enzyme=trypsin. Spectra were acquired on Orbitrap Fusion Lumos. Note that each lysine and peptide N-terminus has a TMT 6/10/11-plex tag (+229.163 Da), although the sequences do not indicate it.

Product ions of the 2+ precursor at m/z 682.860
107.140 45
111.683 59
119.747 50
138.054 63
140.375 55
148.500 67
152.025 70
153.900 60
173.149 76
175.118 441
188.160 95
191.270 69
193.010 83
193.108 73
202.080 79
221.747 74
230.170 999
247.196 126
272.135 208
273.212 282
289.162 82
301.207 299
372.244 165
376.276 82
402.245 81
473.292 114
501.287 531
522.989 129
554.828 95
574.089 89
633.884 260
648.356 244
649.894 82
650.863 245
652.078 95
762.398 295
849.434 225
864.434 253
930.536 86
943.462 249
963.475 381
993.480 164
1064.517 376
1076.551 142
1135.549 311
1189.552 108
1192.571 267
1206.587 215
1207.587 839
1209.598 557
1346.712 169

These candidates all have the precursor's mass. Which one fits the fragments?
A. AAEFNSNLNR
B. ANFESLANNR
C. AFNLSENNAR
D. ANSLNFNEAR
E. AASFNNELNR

The answer is A.

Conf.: almost certain, 99%
Fragment annotation: 175.118 y1 | 202.080 internal-NS | 230.170 intact tag | 272.135 y2-NH3 | 273.212 a1 | 289.162 y2 | 301.207 b1 | 372.244 b2 | 402.245 y3 | 473.292 a3 | 501.287 b3 | 648.356 b4 | 762.398 b5 | 849.434 b6 | 864.434 y7 | 963.475 b7 | 993.480 y8 | 1064.517 y9 | 1076.551 b8